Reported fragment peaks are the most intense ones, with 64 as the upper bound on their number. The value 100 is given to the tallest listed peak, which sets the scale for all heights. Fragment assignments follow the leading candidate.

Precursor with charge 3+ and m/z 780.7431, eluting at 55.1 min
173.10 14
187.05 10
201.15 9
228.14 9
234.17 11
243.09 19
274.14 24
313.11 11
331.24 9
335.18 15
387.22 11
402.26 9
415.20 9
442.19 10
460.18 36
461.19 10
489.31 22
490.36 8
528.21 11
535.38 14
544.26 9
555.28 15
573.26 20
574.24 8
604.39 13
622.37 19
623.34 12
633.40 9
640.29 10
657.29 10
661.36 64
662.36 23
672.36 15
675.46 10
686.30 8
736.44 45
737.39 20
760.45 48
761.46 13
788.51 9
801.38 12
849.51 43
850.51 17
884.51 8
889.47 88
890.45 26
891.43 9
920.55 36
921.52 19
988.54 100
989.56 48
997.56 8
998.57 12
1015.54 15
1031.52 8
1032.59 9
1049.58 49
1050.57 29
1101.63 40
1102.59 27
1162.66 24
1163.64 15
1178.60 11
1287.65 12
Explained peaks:
a2 173.10
b2 201.15
y2 234.17
y3 335.18
y5 535.38
b5 544.26
y6-H2O 604.39
y6 622.37
b6-H2O 657.29
b6 675.46
y7 736.44
y7 iso1 737.39
a7 760.45
b7 788.51
y8 849.51
y8 iso1 850.51
y9 920.55
y9 iso1 921.52
b10-H2O 997.56
b10-NH3 998.57
b10 1015.54
y10-H2O 1031.52
y10-NH3 1032.59
y10 1049.58
y10 iso1 1050.57
y11 1162.66
y11 iso1 1163.64
b11 1178.60
Call: SLNQTMIGLGYLEALNSSLTSK, 99%
Elemental formula: C101H170N26O35S
Monoisotopic mass: 2339.2043 Da
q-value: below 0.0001
Protein match: phenylalanine--tRNA ligase (Nmar_1488, A9A4T0)
Species: Nitrosopumilus maritimus
Neutral mass: 2339.207 Da
Order taken from the database: S1-L2, N3-T5, G8-G10, S18-L19, S21-K22

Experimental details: This one is from Nitrosopumilus maritimus SCM1. Experimental condition: strain: SCM1; material: whole cells; medium: trace metal clean medium with 1 mM ammonia. Proteolytic enzyme: trypsin. Mass spectrometer: Orbitrap Fusion. MS2 resolution: low (0.5 m/z tolerance).